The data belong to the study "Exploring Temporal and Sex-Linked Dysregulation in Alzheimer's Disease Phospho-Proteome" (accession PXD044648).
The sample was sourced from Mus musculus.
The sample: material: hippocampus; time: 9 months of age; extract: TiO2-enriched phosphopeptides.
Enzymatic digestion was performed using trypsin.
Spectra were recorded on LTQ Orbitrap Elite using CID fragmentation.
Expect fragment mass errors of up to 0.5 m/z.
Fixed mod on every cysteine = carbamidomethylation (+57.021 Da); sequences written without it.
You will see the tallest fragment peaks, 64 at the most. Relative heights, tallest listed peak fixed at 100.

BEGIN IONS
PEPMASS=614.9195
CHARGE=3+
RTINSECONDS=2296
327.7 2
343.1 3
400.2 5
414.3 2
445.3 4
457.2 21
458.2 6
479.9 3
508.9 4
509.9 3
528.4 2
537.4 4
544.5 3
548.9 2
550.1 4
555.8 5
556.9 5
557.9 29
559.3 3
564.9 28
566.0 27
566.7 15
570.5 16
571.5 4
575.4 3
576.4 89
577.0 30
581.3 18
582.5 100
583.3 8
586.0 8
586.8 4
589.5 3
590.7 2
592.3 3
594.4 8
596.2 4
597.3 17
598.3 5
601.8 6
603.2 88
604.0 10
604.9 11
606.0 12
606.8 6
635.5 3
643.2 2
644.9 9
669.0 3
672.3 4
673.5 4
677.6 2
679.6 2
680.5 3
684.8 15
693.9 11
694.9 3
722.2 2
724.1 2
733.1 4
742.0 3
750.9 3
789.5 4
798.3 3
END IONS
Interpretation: CSLQREDS[+79.9663]DGGTGGPAR, 85% / CS[+79.9663]LQREDSDGGTGGPAR, 10%
Modified residues: phosphorylation on S8
Calculated monoisotopic mass: 1841.7364 Da
Bonds covered: 2 of 16
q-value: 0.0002
Protein: Tetratricopeptide repeat protein 9B (Ttc9b, Q9D6E4)
Order not fixed by the main ion series: C1-G11, G13-R17
What each peak is for the leading candidate: y6 557.9 | b12²⁺ 693.9 | b9-H2O²⁺ 577.0 | b11-H3PO4²⁺ 594.4 | b5 or b12-H3PO4²⁺ 644.9 | precursor-H3PO4³⁺ 582.5